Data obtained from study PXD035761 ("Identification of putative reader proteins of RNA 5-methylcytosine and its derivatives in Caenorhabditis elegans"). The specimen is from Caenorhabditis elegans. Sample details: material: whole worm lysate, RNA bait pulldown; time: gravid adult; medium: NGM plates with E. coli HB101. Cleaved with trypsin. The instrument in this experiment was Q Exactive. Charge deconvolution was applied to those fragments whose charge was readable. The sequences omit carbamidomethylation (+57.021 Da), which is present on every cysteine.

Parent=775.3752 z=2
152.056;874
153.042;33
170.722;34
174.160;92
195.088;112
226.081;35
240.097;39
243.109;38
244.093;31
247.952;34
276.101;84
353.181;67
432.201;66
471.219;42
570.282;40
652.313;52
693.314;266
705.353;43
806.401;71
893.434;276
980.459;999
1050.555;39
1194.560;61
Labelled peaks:
m/z 276.101: y2 +PC
m/z 432.201: y3 +R
m/z 693.314: y5 +NF
m/z 806.401: y6 +I
m/z 893.434: y7 +S
m/z 980.459: y8 +S
m/z 471.219: b4
m/z 570.282: b5 +V
m/z 652.313: y11-H2O++
m/z 243.109: int QN
m/z 244.093: int DQ
Suggested sequence: LDQNVSSINFRPC
How sure: high
Also possible: -
PTMs: only the fixed ones
Chemical formula: C65H104N20O22S
Bonds covered: 7 of 12
Specificity: one end was not made by the enzyme